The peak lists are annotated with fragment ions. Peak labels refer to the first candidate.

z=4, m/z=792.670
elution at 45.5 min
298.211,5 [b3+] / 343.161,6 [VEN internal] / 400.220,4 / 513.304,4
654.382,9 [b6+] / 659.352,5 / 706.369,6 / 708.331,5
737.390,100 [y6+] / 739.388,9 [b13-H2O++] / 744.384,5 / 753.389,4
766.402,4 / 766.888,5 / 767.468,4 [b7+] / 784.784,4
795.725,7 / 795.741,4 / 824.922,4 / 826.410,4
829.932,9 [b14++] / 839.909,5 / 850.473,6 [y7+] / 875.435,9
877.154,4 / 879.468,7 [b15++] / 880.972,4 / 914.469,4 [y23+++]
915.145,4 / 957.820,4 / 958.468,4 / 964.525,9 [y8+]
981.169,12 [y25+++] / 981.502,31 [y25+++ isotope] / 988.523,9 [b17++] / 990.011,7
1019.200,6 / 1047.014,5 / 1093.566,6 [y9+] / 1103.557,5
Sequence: LIAENLIQELDKDYVFAVENIPENHLK
Confidence in the match: strong
Close rivals: none
Mods: none
Molecular formula: C144H227N35O45
Matched intensity: 65%
Measured neutral mass: 3166.651 Da

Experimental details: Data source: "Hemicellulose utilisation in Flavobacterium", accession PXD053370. Organism of origin: Flavobacterium sp. F52. Conditions of this sample: strain: DSM2064 (UW101); material: whole cells; medium: minimal A medium with glucose. Peptides were generated by digestion with trypsin. Instrument | Orbitrap Fusion.